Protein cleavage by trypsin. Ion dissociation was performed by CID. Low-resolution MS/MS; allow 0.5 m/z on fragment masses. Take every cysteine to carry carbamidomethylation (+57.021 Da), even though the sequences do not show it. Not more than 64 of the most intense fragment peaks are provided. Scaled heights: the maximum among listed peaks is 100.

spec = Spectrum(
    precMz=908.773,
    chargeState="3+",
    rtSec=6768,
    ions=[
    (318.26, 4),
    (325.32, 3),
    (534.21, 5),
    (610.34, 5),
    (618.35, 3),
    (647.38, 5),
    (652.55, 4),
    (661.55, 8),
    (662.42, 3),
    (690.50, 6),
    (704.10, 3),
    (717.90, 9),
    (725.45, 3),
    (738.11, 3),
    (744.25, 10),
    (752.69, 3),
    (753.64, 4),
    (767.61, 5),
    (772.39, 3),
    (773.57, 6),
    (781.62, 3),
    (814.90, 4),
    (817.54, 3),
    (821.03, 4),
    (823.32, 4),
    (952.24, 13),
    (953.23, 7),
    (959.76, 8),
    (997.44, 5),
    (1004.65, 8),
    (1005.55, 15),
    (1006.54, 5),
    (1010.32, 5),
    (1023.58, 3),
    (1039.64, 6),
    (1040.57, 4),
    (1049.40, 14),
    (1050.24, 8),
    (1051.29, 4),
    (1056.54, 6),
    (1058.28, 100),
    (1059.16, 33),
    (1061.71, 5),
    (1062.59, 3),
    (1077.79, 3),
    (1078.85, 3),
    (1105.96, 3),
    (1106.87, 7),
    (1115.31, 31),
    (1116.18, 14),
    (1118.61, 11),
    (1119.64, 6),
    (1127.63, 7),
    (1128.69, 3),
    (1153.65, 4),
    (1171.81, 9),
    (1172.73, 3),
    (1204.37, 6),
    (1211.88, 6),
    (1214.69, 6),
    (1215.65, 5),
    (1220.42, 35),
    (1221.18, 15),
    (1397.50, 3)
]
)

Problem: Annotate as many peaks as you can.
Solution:
318.26,y(3)+
534.21,y(5)+
610.34,b(6)+
647.38,y(6)+
752.69,y(13)++
821.03,y(14)++
952.24,y(16)++
1005.55,y(9)+
1006.54,y(9)+ iso1
1039.64,b(18)++
1049.40,y(18)-H2O++ or y(18)-NH3++
1058.28,y(18)++
1115.31,y(19)++
1118.61,y(10)+
1119.64,y(10)+ iso1
1171.81,y(20)++
1220.42,y(21)++

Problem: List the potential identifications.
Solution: VGEPLNPDDFHRNDIVVCLTDNGK [99%]

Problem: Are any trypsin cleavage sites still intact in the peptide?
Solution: Missed after R12; count 1.

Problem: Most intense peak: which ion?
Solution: Identity of m/z 1058.28: y(18)++ - the last 18 residues (PDDFHRNDIVVCLTDNGK), charge 2+.

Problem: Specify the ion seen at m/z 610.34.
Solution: m/z 610.34 is due to b(6)+, that is, the first 6 residues (VGEPLN), charge 1+.

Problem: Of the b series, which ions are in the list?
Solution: b6 and b18.